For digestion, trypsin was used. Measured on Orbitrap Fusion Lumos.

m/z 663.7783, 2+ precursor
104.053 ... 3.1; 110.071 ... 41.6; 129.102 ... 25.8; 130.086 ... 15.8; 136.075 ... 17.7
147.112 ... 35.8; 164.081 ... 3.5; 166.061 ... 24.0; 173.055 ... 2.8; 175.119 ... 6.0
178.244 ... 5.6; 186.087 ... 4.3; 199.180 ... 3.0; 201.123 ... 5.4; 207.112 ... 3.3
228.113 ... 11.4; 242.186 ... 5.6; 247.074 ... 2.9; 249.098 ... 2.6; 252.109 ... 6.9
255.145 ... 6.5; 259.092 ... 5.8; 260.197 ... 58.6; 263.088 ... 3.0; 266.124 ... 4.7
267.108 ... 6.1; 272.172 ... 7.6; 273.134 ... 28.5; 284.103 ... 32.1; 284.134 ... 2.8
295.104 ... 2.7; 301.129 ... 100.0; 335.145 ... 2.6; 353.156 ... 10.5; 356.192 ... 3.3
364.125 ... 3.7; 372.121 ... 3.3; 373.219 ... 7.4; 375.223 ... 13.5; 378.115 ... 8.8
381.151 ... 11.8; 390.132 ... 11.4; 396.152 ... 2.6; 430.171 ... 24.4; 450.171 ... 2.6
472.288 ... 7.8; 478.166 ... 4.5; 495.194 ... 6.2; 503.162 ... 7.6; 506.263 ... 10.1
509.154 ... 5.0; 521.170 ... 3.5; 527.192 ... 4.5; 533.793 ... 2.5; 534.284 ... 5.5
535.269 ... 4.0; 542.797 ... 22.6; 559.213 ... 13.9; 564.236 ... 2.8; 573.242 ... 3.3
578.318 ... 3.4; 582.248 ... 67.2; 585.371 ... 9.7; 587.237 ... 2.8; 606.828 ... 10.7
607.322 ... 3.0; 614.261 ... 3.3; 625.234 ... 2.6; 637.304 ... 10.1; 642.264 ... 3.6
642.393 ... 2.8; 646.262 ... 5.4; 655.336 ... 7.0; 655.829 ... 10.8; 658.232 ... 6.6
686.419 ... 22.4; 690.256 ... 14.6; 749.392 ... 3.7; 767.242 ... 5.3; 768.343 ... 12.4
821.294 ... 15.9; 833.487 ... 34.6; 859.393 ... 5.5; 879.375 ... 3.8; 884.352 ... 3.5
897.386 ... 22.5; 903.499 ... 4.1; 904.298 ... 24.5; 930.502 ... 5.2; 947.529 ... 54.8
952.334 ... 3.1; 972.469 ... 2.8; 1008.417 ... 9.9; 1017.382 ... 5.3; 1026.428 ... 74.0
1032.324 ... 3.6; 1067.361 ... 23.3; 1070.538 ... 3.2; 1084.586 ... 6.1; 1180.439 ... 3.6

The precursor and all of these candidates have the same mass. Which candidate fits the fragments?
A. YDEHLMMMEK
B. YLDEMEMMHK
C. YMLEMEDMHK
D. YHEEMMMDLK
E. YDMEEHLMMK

D - YHEEMMMDLK. How many b and y ions match? 4 for A, 3 for B, 3 for C, 17 for D and 3 for E.

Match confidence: secure, 99%
Peaks accounted for:
301.129: b2+
1026.428: y8+
582.248: y9++
260.197: y2+
110.071: immonium H
147.112: y1+
273.134: a2+
129.102: y1-H2O+
430.171: b3+
1067.361: b8+
897.386: y7+
136.075: immonium Y
821.294: b6+
130.086: y1-NH3+
690.256: b5+
559.213: b4+
375.223: y3+
768.343: y6+
390.132: internal EEM
637.304: y5+
506.263: y4+
1008.417: y8-H2O+
378.115: internal MMD
267.108: internal HE
259.092: internal EE
242.186: y2-H2O+
509.154: internal MMMD
527.192: internal HEEM
879.375: y7-H2O+
1180.439: b9+
521.170: internal EEMM
573.242: y9-H2O++
372.121: internal EEM-H2O
952.334: b7+
104.053: immonium M
263.088: internal MM
247.074: internal MD
396.152: internal HEE
249.098: internal HE-H2O